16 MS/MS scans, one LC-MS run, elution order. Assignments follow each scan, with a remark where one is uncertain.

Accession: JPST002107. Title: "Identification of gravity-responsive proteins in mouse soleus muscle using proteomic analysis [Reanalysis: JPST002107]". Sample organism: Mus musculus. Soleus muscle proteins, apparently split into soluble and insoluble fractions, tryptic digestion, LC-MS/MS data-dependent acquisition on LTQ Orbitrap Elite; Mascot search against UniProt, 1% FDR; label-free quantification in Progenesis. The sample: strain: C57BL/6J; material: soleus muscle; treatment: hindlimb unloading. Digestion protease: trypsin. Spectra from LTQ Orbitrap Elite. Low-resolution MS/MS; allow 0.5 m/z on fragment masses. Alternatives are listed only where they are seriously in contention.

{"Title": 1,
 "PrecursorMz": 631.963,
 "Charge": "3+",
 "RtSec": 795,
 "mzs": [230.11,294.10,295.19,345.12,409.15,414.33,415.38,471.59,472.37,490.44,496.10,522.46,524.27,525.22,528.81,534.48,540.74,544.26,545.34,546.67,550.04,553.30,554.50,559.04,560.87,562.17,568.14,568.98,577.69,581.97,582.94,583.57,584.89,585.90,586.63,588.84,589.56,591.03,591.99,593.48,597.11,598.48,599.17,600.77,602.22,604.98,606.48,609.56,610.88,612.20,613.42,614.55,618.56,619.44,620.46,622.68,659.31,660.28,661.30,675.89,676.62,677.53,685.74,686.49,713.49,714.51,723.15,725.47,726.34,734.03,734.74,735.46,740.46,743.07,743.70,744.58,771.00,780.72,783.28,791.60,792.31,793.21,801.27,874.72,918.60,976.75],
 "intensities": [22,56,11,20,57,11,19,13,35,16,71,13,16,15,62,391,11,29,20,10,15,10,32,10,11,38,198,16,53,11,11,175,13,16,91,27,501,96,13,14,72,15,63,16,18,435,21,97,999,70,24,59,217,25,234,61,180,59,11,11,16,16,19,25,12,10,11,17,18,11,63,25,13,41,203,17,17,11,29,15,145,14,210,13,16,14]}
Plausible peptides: no peptide assigned

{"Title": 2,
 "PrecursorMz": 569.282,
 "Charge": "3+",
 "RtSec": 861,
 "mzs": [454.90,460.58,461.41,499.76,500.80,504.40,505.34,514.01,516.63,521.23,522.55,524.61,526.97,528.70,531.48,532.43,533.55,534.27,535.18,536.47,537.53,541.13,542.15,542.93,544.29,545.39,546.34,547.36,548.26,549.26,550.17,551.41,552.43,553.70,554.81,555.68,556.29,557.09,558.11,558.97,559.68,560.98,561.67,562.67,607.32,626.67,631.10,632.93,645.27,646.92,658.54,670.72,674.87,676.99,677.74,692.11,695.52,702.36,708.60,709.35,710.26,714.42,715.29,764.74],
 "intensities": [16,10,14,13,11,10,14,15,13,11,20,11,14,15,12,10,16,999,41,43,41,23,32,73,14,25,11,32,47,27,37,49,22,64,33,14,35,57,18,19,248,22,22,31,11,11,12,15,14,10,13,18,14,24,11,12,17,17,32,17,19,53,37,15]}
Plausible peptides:
- LSRC(cam)AQSSTGVASPER	highly likely, 90%
Peak annotations: y11++ (559.68)

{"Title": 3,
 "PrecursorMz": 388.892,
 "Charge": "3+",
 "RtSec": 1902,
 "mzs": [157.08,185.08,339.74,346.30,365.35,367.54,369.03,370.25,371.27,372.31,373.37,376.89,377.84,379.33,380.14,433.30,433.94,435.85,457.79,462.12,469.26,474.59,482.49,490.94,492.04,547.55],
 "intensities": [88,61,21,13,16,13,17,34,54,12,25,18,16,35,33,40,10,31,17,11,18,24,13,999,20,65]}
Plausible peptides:
- ALDYIASKGVK	highly likely, 90%
Peak annotations: y8++ (433.30), y9++ (490.94), y10++ (547.55), b2 (185.08), a2 (157.08)

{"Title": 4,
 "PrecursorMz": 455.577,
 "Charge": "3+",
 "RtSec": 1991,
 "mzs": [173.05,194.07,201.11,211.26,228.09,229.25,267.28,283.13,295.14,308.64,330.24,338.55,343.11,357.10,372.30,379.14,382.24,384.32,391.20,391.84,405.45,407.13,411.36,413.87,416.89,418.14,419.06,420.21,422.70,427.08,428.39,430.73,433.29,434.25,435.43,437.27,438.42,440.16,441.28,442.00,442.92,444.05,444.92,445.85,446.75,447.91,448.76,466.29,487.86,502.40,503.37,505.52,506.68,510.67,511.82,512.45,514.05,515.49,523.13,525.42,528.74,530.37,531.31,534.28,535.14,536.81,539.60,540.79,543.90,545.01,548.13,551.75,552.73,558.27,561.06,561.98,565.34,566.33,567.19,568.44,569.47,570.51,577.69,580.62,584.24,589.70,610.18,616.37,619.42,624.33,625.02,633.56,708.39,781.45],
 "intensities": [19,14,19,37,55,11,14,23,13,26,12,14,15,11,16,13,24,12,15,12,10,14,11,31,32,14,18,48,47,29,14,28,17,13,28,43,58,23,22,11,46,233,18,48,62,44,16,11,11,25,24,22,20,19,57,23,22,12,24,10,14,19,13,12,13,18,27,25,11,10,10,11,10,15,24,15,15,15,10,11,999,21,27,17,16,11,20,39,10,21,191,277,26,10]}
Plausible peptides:
- VQDQLSEVKYR	almost certain, 99%
Peak annotations: y8++ (511.82), y9++ (569.47), y10++ (633.56), b2 (228.09)

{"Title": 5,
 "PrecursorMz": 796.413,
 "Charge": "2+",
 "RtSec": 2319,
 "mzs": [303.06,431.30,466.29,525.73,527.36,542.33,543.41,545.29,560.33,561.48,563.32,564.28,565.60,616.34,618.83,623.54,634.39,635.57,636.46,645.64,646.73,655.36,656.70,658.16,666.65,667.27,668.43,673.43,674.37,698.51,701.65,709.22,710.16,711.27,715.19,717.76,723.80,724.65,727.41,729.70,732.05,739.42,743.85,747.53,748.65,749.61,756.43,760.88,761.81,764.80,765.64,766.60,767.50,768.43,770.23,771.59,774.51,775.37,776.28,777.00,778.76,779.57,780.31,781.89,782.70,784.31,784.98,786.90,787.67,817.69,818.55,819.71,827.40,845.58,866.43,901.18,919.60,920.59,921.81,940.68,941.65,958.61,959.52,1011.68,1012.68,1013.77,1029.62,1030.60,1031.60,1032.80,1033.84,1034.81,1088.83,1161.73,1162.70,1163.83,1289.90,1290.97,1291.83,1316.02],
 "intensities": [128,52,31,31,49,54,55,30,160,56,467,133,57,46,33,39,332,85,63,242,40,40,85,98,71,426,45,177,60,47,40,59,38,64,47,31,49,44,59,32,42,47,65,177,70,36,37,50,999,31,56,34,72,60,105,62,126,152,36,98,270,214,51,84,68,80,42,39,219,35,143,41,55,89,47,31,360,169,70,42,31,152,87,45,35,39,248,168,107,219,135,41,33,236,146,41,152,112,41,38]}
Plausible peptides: unknown

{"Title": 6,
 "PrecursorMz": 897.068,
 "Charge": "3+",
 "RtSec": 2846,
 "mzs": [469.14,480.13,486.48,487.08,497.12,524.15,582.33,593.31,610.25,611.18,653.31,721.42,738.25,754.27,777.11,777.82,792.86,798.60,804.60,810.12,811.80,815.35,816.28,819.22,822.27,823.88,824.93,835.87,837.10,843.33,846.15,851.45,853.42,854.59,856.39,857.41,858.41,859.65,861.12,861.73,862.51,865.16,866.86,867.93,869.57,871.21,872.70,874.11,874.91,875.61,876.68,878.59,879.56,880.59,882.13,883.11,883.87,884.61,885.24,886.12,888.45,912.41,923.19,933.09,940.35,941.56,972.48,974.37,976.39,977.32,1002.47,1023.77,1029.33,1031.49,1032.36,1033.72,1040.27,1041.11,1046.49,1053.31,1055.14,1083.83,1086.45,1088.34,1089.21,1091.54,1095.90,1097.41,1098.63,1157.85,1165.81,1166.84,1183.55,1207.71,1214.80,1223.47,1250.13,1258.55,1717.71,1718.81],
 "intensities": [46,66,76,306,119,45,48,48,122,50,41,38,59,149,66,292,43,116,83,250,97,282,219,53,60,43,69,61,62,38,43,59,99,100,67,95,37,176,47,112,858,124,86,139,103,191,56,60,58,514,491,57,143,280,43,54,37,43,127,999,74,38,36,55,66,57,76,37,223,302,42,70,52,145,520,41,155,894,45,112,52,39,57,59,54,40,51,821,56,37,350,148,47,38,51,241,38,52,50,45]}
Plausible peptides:
- NMNHIQSDNEYKQDYREWYR	almost certain, 99%
Peak annotations: y3 (524.15), y4 (653.31), y6 (972.48), y6++ (487.08), y10++ (754.27), y12++ (875.61), y13++ (933.09), y14++ (976.39), y15++ (1040.27), y16++ (1097.41), y17++ (1165.81), b4 (497.12), b5 (610.25), b6 (738.25), b8 (940.35), b10 (1183.55), b14 (1717.71), b14++ (859.65), y15-H2O++ (1031.49), b4-NH3 (480.13), b5-NH3 (593.31), y12-NH3++ or y12-H2O++ (866.86), b5 M+1 (611.18), b14 M+1 (1718.81)

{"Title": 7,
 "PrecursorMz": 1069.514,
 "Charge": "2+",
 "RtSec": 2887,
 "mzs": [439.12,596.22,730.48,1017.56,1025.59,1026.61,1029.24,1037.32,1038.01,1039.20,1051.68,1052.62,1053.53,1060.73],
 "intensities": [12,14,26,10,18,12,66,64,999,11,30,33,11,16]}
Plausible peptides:
- VLAVNQENERLM(ox)EEYER	about even, 60%
Peak annotations: y4 (596.22)

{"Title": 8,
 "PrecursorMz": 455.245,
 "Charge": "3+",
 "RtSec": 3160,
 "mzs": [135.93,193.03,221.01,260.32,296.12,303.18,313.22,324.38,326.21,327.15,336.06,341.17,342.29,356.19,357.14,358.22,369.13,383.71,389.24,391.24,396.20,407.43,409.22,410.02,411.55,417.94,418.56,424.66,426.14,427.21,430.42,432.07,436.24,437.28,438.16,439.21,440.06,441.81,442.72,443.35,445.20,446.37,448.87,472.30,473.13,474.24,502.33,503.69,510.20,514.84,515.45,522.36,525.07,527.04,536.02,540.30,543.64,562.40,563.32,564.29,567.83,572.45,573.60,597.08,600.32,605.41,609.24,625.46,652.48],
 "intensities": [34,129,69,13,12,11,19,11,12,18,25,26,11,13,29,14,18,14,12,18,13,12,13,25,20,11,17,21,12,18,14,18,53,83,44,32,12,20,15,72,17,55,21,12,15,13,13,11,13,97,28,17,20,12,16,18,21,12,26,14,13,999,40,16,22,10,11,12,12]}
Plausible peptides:
- GYDLRADAIEIK	almost certain, 99%
Peak annotations: y9++ (514.84), y10++ (572.45), b2 (221.01), b3 (336.06), a2 (193.03), immonium Y (135.93)

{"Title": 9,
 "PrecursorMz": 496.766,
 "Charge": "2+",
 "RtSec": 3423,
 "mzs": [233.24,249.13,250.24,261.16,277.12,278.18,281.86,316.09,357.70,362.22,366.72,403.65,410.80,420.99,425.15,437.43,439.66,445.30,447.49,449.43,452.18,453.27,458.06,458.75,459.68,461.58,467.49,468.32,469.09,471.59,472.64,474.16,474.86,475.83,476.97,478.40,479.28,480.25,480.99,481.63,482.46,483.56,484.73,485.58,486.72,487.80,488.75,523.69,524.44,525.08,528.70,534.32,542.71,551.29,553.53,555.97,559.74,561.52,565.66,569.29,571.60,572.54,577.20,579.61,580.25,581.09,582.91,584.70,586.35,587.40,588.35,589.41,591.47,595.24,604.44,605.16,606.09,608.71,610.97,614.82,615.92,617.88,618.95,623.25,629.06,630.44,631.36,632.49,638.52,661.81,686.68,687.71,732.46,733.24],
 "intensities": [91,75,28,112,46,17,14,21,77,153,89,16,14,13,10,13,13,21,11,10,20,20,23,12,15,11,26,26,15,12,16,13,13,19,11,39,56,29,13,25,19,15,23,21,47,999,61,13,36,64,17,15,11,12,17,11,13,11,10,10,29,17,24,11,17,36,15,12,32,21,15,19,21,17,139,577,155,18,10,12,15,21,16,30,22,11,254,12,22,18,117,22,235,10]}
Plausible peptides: unidentified

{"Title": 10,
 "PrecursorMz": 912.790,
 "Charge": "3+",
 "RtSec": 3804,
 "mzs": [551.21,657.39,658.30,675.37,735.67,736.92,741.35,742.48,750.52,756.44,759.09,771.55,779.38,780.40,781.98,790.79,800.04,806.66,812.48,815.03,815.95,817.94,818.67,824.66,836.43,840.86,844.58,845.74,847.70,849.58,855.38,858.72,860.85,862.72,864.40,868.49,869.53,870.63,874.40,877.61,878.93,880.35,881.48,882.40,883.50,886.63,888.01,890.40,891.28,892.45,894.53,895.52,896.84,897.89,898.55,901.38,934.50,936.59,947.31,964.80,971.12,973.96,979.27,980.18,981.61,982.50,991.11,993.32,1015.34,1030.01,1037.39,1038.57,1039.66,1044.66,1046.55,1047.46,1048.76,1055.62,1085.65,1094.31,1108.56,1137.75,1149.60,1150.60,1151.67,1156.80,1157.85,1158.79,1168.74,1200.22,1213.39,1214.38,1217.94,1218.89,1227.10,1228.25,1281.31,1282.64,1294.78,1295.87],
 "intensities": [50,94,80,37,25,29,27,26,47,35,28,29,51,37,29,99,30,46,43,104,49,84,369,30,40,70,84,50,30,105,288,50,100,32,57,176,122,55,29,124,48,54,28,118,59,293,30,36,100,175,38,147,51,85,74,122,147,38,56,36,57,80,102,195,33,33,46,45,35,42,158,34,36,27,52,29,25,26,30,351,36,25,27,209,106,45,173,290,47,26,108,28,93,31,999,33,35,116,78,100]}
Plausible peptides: no confident match

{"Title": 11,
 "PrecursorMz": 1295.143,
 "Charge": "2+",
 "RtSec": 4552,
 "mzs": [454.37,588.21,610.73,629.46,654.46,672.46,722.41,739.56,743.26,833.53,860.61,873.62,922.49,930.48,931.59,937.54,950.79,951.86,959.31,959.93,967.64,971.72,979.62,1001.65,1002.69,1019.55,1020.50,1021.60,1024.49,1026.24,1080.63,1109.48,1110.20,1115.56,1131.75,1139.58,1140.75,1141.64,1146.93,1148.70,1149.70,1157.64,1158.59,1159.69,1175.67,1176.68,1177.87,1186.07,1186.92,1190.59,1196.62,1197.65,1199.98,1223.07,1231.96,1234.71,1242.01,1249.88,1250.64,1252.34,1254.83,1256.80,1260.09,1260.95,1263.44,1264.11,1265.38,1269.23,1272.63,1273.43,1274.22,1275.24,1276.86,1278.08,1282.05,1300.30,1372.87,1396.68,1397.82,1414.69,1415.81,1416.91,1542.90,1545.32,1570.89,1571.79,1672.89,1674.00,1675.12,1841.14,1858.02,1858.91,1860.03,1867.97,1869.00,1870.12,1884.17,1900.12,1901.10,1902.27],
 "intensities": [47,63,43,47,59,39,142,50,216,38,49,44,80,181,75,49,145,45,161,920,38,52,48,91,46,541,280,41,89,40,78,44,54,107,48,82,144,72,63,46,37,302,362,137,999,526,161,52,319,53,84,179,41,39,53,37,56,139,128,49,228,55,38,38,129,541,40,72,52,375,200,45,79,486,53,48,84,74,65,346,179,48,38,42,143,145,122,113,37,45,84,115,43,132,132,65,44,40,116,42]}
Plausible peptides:
- AFGPGLEPTGC(cam)IVDRPAEFTIDAR	almost certain, 99%
Peak annotations: y6 (722.41), y8 (922.49), y9 (1019.55), y10 (1175.67), y15++ (860.61), y17++ (959.93), y18++ (1024.49), y19++ (1080.63), y22++ (1186.07), b7 (672.46), b14 (1414.69), b15 (1570.89), b18 (1867.97), y7-H2O (833.53), y10-NH3 (1158.59), y11-H2O (1272.63), b7-H2O (654.46), b14-H2O (1396.68), y21++ or y10-H2O (1157.64), y9 M+1 (1020.50), y10-NH3 M+1 (1159.69), y10 M+1 (1176.68), b14-H2O M+1 (1397.82), b14 M+1 (1415.81), b15 M+1 (1571.79), b18 M+1 (1869.00)

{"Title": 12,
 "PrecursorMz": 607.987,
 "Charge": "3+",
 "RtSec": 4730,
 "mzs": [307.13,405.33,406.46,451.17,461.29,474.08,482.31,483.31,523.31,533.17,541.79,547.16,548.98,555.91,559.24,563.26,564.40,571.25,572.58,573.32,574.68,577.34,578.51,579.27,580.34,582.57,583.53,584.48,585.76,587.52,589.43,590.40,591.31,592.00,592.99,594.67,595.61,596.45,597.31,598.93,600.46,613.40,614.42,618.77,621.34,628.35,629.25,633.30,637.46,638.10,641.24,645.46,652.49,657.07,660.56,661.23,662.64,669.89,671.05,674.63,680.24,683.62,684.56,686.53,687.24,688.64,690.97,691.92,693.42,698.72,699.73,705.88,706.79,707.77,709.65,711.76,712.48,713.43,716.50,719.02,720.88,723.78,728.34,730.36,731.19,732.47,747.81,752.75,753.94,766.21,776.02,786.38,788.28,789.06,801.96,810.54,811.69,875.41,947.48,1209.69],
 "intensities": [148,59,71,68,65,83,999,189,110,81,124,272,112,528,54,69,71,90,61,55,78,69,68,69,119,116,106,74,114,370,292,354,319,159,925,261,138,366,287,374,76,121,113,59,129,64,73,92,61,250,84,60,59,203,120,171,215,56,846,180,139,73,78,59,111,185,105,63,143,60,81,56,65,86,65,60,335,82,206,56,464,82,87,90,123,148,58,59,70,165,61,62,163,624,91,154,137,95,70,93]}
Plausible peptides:
- LSRWEQFYVMPLPR	almost certain, 99%
Peak annotations: y4 (482.31), y5 (613.40), y6 (712.48), y7 (875.41), b7 (947.48), b8++ (555.91), b9 (1209.69), b10++ (671.05), b12++ (776.02), y4 M+1 (483.31), y6 M+1 (713.43)

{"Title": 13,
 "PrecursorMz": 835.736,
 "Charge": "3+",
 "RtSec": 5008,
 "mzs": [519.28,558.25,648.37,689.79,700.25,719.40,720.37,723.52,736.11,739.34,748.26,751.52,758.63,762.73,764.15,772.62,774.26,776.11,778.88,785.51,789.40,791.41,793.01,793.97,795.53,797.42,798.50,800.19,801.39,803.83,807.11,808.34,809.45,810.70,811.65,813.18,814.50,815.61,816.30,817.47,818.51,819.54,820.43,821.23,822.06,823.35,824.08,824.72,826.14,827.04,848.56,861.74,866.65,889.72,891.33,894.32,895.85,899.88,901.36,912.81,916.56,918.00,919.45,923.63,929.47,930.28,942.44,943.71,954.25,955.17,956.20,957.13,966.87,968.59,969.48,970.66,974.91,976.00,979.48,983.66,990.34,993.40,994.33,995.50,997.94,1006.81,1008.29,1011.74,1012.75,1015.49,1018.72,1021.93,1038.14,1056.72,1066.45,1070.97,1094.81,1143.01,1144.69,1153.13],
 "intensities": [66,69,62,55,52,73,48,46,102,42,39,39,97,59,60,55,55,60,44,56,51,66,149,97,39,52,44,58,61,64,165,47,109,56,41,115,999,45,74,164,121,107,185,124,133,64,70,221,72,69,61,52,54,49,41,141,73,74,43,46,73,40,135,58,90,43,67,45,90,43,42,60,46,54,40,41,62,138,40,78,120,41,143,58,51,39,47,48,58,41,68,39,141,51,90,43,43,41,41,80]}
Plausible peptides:
- SSM(ox)KTLAYLFSGAAAAAEAESGGGGGK	highly likely, 90%
Peak annotations: y7 (519.28), y8 (648.37), y9 (719.40), y11 (919.45), y12 (990.34), y26+++ (807.11), b15++ (758.63), b18++ (894.32), b19++ (929.47), b22++ (1066.45), b17-H2O++ (820.43), b20++ or b9-NH3 (994.33)

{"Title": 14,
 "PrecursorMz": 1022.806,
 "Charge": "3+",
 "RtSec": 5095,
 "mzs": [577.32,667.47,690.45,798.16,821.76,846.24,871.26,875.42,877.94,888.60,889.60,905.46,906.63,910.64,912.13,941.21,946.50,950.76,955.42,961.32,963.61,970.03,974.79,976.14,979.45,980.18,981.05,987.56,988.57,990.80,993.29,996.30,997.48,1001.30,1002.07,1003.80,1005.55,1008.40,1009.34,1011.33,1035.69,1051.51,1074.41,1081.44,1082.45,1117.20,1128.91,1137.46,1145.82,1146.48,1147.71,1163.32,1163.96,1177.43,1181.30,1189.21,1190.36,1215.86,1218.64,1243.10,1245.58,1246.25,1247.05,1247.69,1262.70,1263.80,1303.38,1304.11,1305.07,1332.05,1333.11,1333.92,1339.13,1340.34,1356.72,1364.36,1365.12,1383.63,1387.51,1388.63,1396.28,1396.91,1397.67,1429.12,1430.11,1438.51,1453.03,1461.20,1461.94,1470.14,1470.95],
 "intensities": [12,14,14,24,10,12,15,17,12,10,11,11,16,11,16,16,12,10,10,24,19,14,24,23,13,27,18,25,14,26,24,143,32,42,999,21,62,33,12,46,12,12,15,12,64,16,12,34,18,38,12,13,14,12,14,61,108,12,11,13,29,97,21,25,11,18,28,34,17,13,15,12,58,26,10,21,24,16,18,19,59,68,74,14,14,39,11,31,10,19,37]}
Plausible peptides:
- KM(ox)DADLSQLQTEVEEAVQEC(cam)RNAEEK	highly likely, 90%
Peak annotations: y20++ (1189.21), y22++ (1303.38), b11 (1247.69)

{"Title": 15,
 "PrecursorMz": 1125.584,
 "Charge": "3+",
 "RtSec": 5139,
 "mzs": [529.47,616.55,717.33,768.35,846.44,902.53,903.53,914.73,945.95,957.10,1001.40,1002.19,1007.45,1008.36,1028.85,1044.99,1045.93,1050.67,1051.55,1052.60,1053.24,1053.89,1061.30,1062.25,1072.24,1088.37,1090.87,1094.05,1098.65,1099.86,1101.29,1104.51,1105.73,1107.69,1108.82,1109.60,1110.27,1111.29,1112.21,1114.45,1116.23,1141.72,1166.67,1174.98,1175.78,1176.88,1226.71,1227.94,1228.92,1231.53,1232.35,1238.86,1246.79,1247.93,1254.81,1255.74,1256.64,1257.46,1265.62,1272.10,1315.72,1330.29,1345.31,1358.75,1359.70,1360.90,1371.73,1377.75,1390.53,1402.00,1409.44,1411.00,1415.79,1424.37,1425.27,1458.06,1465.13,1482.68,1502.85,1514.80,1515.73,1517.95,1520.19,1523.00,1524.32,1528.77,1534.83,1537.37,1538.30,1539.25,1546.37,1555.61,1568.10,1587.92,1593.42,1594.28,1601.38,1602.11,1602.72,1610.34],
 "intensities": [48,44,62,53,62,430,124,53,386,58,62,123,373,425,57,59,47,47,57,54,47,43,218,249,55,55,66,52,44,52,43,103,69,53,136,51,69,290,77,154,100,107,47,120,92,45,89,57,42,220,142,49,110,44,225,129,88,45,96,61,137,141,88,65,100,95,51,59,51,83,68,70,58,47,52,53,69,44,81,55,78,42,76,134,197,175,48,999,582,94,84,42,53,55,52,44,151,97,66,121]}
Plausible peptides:
- LLEGEESRINLPIQTFSALNFRETSPEQR	highly likely, 90%
Peak annotations: y6 (717.33), y7 (846.44), y13 (1534.83), y18++ (1061.30), y20++ (1174.98), y21++ (1231.53), y23+++ (902.53), y26+++ (1007.45), b10 (1141.72), b11 (1254.81), b22++ (1265.62), y11-H2O (1358.75), y11-NH3 (1359.70), y19-H2O++ (1108.82), b20-H2O++ (1104.51), a11 (1226.71), b11 M+1 (1255.74)

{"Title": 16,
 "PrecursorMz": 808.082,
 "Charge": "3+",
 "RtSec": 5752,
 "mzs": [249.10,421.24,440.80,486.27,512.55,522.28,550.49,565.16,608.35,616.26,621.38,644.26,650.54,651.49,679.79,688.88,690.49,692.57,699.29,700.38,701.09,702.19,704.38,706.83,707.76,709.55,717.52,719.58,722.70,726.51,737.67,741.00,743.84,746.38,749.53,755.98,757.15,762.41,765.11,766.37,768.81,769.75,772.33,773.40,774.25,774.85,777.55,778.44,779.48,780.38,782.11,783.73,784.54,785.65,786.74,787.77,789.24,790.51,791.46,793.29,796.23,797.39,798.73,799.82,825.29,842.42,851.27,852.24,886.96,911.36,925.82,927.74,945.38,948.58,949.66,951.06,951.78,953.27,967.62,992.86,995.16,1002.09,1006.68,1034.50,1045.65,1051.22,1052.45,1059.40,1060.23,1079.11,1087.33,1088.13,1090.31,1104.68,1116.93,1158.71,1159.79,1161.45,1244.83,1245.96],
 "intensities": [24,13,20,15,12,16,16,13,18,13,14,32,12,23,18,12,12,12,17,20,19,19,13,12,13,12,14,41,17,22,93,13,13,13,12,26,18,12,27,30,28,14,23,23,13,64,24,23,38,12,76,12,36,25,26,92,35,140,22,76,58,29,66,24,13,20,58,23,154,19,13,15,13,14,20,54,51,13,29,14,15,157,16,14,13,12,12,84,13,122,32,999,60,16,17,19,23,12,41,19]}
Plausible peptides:
- TFGDTEAQVGDVLRLEC(cam)VLATK	almost certain, 99%
Peak annotations: y13++ (737.67), y15++ (851.27), y16++ (886.96), y17++ (951.06), y19++ (1059.40), b2 (249.10)